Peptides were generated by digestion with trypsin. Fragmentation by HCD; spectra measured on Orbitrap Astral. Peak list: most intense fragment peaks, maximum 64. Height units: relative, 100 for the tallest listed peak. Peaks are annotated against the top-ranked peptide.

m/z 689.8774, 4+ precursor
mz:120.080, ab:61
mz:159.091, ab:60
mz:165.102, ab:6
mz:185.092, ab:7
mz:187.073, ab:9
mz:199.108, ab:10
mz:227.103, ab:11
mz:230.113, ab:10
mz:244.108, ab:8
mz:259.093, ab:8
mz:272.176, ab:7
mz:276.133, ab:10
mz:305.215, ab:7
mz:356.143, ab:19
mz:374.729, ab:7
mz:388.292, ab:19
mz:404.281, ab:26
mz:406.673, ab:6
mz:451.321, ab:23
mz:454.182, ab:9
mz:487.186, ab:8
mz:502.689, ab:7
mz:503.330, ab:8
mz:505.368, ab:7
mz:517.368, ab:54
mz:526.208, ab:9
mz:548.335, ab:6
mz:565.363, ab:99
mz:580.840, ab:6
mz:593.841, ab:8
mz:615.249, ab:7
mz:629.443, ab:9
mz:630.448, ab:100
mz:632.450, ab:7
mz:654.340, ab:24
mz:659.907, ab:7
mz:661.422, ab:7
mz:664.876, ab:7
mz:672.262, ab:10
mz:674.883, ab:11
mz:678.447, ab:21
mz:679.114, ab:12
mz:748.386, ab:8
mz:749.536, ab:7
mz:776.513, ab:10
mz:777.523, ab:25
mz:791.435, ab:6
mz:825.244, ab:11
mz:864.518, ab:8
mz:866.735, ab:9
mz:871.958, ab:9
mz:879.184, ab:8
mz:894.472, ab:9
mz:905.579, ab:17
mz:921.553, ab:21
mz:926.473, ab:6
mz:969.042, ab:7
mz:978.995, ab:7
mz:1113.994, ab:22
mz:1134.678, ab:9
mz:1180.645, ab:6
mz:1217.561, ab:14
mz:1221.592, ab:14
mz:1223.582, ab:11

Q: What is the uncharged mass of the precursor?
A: Mass (neutral) 2755.480 Da, computed as (m/z − 1.00728) × 4.

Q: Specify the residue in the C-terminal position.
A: Lysine [K].

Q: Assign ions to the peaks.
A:
ion	m/z
y1	451.321
y2	565.363
y3	678.447
y4	864.518
y5	921.553
y7	1180.645
y13^2+	926.473
b1	404.281
b2	517.368
b3	630.448
b4	777.523
b5	905.579
b7	1134.678
y2-17	548.335
y3-17	661.422
internal SP	185.092
internal PE-28	199.108
internal PE	227.103
internal QT	230.113
internal GW	244.108
internal EE	259.093
internal FQ	276.133
internal PEE	356.143
internal PEEM	487.186
internal PEEMQG	672.262
F immonium	120.080
W immonium	159.091
cleaved tag	305.215

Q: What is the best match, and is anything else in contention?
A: {"[+304.2071]-VLLFQTQSPEEMQGWINK[+304.2071]": 0.99}

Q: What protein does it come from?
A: PH and SEC7 domain-containing protein 3 (PSD3, Q9NYI0), residues 875 to 892.

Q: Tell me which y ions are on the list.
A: y1, y2, y3, y4, y5, y7 and y13.

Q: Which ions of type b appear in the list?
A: b1, b2, b3, b4, b5 and b7.